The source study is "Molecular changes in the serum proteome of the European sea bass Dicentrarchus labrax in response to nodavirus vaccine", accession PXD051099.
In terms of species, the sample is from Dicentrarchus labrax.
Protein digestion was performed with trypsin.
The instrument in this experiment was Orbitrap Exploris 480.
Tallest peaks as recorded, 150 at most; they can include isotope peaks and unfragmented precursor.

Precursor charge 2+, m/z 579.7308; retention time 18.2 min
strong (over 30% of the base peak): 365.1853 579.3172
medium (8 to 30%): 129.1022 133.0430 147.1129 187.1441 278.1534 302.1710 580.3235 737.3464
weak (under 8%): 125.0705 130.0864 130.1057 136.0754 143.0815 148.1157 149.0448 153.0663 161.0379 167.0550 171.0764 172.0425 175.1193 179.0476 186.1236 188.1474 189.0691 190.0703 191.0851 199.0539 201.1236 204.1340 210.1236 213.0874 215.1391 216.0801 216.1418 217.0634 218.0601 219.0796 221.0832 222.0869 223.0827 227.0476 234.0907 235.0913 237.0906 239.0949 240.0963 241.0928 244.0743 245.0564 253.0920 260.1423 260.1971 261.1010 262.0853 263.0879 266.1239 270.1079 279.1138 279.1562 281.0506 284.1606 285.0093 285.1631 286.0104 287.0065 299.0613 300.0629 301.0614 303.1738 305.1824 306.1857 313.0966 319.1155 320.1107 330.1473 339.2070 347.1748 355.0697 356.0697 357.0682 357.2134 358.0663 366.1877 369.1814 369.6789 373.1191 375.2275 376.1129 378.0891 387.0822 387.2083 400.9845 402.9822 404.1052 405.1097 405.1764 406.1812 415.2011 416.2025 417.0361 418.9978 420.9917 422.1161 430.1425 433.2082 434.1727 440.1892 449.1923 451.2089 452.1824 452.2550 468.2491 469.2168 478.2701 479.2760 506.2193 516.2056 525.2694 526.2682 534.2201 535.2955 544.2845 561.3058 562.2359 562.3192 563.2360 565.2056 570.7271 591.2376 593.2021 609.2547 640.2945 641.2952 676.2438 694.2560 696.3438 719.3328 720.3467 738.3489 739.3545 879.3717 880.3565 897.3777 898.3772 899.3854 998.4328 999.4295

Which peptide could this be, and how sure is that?
C[+57.0215]TC[+57.0215]PN[+0.9840]GYTGK (confidence 0.99)

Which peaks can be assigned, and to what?
129.10 y_1-18, 130.09 y_1-17, 130.11 y_1-18 M+1, 133.04 a_1, 136.08 Y immonium, 147.11 y_1, 148.12 y_1 M+1, 186.12 y_2-18, 204.13 y_2, 234.09 a_2, 235.09 a_2 M+1, 244.07 b_2-18, 262.09 b_2, 263.09 b_2 M+1, 270.11 int PN[+0.9840]G, 305.18 y_3, 306.19 y_3 M+1, 369.18 y_7(2+), 373.12 int C[+57.0215]PN[+0.9840], 404.11 b_3-18, 405.11 b_3-18 M+1, 422.12 b_3, 430.14 int C[+57.0215]PN[+0.9840]G, 440.19 y_8-18(2+), 449.19 y_8(2+), 468.25 y_4, 525.27 y_5, 526.27 y_5 M+1, 534.22 int PN[+0.9840]GYT, 570.73 precursor-18(2+), 591.24 int PN[+0.9840]GYTG, 640.29 y_6, 641.30 y_6 M+1, 719.33 y_7-18, 737.35 y_7, 738.35 y_7 M+1, 739.35 y_7 M+2, 879.37 y_8-18, 880.36 y_8-17, 897.38 y_8, 898.38 y_8 M+1, 899.39 y_8 M+2, 998.43 y_9, 999.43 y_9 M+1

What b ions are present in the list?
b2 and b3.